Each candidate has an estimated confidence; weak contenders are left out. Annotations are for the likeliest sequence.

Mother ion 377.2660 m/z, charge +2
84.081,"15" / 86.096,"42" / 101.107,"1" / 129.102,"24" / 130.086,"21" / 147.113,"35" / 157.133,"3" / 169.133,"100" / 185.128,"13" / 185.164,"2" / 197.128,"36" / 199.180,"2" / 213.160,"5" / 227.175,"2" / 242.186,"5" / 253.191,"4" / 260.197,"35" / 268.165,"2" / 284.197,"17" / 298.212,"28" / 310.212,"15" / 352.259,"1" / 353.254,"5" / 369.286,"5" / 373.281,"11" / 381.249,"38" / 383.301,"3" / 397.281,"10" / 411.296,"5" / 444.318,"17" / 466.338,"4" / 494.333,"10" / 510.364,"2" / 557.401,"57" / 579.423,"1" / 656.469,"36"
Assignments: {"Imm-K-NH3": 84.081, "Imm-L/I": 86.096, "Imm-K": 101.107, "y1-H2O": 129.102, "y1-NH3": 130.086, "y1": 147.113, "int. IA-CO": 157.133, "a2": 169.133, "int. IA": 185.128, "int. VI-CO": 185.164, "b2": 197.128, "int. LL-CO": 199.180, "int. VI": 213.160, "int. LL": 227.175, "y2-H2O": 242.186, "y2": 260.197, "int. VIA": 284.197, "int. IAL": 298.212, "b3": 310.212, "a4": 353.254, "y3": 373.281, "b4": 381.249, "int. VIAL": 397.281, "int. IALL": 411.296, "y4": 444.318, "a5": 466.338, "b5": 494.333, "y5": 557.401, "y6": 656.469}
Possible sequences: {"PVIALLK": "about even, 60%", "VPIALLK": "less likely, 10%", "other": "less likely, 30%"}
Precursor neutral mass: 752.517 Da

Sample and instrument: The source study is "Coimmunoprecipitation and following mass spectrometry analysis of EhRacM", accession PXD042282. The analysed material came from Entamoeba histolytica HM-1:IMSS. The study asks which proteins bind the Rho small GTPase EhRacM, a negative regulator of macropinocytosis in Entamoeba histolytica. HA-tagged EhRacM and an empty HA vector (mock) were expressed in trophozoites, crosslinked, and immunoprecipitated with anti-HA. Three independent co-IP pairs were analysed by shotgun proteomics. Proteins were proteolysed with trypsin. Measured on Orbitrap Fusion Lumos.